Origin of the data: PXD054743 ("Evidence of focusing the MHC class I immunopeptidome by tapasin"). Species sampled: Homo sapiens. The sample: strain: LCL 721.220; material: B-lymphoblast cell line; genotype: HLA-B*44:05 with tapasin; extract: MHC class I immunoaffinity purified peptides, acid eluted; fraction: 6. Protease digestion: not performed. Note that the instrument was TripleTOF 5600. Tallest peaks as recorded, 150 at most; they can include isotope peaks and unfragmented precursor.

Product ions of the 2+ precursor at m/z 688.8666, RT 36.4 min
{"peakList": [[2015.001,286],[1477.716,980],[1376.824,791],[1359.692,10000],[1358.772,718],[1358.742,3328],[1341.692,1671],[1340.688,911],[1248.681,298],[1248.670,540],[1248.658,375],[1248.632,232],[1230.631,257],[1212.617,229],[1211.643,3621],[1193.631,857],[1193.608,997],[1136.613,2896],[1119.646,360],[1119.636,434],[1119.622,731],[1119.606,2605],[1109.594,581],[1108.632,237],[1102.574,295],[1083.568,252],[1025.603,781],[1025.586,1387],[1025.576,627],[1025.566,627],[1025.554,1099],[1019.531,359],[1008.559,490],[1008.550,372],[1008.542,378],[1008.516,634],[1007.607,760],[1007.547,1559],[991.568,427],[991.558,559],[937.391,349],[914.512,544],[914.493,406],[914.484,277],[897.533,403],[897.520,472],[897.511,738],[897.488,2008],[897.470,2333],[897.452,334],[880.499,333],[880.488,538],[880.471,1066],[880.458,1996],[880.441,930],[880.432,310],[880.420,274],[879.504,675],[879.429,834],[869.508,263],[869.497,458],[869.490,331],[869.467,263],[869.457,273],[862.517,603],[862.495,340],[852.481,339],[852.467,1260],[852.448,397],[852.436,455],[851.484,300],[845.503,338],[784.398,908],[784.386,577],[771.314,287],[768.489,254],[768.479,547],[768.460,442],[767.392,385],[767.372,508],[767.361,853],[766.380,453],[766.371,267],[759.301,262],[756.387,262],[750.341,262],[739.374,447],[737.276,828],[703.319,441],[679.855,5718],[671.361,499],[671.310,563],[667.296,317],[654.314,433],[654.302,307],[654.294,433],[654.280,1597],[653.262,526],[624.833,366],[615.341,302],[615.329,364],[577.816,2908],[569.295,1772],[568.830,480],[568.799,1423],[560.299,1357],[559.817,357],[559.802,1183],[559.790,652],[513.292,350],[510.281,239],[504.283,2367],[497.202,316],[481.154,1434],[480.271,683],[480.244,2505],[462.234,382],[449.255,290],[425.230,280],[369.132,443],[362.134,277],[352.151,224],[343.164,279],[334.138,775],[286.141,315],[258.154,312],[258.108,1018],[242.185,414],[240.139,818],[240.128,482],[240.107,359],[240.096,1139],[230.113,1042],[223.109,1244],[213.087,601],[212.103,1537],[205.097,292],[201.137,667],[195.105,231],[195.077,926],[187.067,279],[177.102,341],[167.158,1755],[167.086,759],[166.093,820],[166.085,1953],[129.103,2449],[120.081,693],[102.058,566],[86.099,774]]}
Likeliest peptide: QEQERLLKEGF
Probability: 99%
Modified residues: none
Molecular formula: C60H97N17O20
Monoisotopic mass: 1375.7096 Da
Intensity explained: 39%
Cleavages seen: 10 of 10
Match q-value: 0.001
From protein: Guanylate-binding protein 2 (GBP2, P32456)
Protein positions: 553-563
Residues the ladder does not order: none
Ion assignments: immonium L/I = 86.099, immonium F = 120.081, y1 = 166.085, y2-H2O = 205.097, y2 = 223.109, a2 = 230.113, b2-H2O = 240.096, internal LK = 242.185, b2 = 258.108, y3-H2O = 334.138, y3 = 352.151, y4-H2O = 462.234, y4 = 480.244, b4-H2O = 497.202, b8-H2O(2+) = 504.283, b8(2+) = 513.292, b9-H2O(2+) = 568.799, b9-NH3(2+) = 569.295, b9(2+) = 577.816, y10(2+) = 624.833, b5-NH3 = 654.280, b5 = 671.310, precursor-H2O(2+) = 679.855, b6-H2O = 766.380, b6-NH3 = 767.372, b6 = 784.398, y7-NH3 = 845.503, y7 = 862.517, a7 = 869.490, b7-NH3 = 880.458, b7 = 897.470, y8 = 991.558, b8-H2O = 1007.547, b8-H2O isotope = 1008.542, b8 = 1025.576, y9-NH3 = 1102.574, y9 = 1119.622, b9-H2O = 1136.613, b10-H2O = 1193.631, b10 = 1211.643, y10-H2O = 1230.631, y10 = 1248.658